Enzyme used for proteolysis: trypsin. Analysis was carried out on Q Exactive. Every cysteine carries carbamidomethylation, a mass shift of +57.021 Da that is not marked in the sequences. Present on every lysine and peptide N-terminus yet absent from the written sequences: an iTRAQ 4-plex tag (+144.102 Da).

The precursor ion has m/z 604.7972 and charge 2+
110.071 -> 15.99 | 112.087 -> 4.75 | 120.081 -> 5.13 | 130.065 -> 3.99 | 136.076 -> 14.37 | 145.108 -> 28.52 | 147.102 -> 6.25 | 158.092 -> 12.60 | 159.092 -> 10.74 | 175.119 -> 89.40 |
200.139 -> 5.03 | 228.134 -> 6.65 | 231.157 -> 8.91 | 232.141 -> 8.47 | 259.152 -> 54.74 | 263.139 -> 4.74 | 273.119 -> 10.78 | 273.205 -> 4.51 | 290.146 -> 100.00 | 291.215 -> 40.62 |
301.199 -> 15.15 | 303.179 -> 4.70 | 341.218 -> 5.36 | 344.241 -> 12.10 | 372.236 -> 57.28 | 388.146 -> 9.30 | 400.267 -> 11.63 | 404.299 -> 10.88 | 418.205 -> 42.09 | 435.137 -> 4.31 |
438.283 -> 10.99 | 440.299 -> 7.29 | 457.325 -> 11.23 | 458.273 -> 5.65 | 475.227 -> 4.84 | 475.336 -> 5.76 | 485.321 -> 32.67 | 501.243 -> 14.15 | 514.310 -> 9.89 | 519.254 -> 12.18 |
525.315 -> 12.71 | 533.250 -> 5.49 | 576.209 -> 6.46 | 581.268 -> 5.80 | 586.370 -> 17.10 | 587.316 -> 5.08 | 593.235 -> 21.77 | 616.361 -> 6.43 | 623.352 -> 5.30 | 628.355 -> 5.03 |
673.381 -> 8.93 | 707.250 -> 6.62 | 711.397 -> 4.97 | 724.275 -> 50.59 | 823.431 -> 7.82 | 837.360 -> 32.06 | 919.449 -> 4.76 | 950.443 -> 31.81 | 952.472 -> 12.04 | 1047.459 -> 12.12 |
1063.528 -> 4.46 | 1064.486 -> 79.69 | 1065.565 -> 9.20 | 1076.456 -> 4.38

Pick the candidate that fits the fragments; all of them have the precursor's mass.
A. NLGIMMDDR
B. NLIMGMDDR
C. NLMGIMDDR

Answer: B
Looking at matched b and y ions, we get 8 for A, 12 for B and 8 for C.

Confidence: 99%
Peak identities:
175.119 y1
290.146 y2
593.235 y5
724.275 y6
837.360 y7
950.443 y8
259.152 b1
372.236 b2
485.321 b3
616.361 b4
673.381 b5
919.449 b7
158.092 y1-NH3
273.119 y2-NH3
388.146 y3-NH3
576.209 y5-NH3
707.250 y6-NH3
231.157 a1
344.241 a2
457.325 a3
435.137 int MGMD
112.087 immonium R-NH3
145.108 tag ion